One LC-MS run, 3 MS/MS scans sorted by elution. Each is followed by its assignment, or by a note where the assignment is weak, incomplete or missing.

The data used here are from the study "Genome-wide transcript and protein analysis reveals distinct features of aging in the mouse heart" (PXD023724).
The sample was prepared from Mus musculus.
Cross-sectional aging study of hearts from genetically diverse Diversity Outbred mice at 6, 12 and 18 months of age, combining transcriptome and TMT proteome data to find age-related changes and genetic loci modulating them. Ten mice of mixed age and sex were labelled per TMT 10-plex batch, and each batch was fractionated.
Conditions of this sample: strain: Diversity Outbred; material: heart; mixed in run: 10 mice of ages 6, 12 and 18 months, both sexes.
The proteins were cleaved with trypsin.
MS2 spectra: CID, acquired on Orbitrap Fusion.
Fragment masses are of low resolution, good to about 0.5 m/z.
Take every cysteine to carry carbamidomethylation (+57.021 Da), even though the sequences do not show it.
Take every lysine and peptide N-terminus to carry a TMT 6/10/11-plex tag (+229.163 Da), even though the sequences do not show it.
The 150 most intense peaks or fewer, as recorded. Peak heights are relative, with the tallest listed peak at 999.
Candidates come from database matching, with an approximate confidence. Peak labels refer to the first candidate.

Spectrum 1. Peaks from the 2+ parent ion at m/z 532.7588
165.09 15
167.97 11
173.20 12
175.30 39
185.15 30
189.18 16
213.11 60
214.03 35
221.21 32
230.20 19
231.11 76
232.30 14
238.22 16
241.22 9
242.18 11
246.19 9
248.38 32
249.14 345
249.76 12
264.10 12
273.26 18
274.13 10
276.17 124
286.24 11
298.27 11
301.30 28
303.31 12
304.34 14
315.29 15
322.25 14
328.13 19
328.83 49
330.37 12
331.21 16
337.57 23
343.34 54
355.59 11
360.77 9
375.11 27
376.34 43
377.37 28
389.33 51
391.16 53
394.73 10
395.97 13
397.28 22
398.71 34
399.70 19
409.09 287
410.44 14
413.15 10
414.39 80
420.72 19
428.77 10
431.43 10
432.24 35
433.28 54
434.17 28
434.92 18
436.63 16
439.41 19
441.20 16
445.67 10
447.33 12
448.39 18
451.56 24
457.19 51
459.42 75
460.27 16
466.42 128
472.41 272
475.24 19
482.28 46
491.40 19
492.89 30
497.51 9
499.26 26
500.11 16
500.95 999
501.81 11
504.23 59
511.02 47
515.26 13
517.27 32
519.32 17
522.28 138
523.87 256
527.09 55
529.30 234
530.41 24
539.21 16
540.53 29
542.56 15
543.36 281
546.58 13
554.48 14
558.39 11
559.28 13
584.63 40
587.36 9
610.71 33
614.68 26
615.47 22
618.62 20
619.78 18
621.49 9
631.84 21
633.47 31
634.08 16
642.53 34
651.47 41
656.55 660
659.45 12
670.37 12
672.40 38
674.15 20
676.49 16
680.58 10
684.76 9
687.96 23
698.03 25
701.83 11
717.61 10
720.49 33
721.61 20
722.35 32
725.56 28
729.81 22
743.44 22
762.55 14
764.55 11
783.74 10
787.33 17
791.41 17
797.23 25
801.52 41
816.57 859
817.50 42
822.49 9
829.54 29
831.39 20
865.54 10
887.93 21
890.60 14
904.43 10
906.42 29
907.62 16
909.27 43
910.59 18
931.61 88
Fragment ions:
m/z 249.14: y2 +DD
m/z 409.09: y3 +C
m/z 522.28: y4 +L
m/z 722.35: y6 +AE
m/z 343.34: b1 +I
m/z 414.39: b2 +A
m/z 543.36: b3 +E
m/z 656.55: b4 +L
m/z 816.57: b5 +C
m/z 931.61: b6 +D
m/z 231.11: y2-H2O
m/z 391.16: y3-H2O
m/z 504.23: y4-H2O
m/z 523.87: precursor-H2O^2+
m/z 817.50: b5 iso1
Suggested sequence: IAELCDD
Match confidence: 99%
PTMs: only the fixed ones | Precursor error: -2.6 ppm

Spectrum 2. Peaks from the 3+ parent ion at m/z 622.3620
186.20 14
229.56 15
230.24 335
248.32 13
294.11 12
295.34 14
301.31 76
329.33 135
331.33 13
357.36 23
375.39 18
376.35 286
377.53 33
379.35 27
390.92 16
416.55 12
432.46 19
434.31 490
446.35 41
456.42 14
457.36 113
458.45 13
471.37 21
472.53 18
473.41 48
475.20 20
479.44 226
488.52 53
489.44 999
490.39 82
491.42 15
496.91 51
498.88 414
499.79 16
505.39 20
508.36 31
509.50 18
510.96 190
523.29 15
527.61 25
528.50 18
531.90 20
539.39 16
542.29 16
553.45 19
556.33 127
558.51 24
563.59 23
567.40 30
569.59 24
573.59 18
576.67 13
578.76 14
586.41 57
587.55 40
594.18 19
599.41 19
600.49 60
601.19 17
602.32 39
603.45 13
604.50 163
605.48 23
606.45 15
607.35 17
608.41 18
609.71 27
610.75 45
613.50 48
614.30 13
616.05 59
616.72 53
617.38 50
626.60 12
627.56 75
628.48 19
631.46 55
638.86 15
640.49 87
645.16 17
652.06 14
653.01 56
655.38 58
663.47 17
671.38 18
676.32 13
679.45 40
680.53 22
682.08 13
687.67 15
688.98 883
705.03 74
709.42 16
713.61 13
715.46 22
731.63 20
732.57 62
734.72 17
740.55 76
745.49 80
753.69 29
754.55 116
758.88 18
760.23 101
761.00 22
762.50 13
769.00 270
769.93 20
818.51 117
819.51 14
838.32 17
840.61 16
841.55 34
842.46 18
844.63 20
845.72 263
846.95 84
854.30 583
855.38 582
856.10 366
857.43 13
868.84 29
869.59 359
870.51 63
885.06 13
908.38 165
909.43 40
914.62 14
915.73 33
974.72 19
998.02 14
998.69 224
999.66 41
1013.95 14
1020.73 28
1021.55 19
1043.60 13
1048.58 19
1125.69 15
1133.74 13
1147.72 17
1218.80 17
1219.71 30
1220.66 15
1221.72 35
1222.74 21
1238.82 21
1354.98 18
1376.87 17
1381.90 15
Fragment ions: nothing assigned
Suggested sequence: no reliable match

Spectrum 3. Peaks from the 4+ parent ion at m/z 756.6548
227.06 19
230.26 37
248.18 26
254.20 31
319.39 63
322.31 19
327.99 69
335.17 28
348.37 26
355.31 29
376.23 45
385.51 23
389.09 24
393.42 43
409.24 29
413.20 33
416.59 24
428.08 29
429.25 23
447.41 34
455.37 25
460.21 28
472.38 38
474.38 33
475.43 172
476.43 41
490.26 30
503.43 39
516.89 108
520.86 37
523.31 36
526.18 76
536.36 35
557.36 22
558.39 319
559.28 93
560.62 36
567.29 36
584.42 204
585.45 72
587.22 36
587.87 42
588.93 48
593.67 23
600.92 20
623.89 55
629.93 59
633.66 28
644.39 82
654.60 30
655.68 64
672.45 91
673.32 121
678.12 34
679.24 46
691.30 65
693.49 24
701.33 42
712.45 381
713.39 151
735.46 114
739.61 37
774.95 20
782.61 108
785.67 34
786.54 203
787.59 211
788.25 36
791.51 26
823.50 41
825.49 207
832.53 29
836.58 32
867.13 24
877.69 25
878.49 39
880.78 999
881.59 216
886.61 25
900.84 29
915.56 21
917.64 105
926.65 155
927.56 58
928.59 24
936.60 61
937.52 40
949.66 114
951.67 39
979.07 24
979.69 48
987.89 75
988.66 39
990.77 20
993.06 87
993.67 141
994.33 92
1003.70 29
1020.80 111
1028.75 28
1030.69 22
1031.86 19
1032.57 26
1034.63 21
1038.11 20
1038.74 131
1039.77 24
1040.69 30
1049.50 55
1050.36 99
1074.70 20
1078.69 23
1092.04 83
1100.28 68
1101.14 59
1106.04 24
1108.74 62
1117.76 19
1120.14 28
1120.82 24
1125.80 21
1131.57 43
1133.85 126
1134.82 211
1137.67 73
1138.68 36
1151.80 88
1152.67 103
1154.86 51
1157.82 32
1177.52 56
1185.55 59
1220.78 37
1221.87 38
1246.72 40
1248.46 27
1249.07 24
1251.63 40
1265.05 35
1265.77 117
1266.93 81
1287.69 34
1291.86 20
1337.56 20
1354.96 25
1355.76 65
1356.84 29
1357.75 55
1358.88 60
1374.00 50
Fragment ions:
m/z 447.41: y4
m/z 584.42: y5 +H
m/z 712.45: y7 +GA
m/z 825.49: y8 +I
m/z 926.65: y9 +T
m/z 1287.69: y12 +PE[Cation:Na]I
m/z 644.39: y12^2+
m/z 782.61: y14^2+ +YL
m/z 880.78: y16^2+ +PV
m/z 672.45: b4
m/z 786.54: b5 +N
m/z 949.66: b6 +Y
m/z 475.43: b6^2+
m/z 1151.80: b8 +TT
m/z 917.64: b14^2+
m/z 993.06: b15^2+ +E[Cation:Na]
m/z 585.45: y5 iso1
m/z 713.39: y7 iso1
m/z 927.56: y9 iso1
Suggested sequence: TEVLNYTTIPVYLPEITIGAHQGSR + a sodium ion in place of a proton (+21.982 Da) (site open)
Match confidence: 90%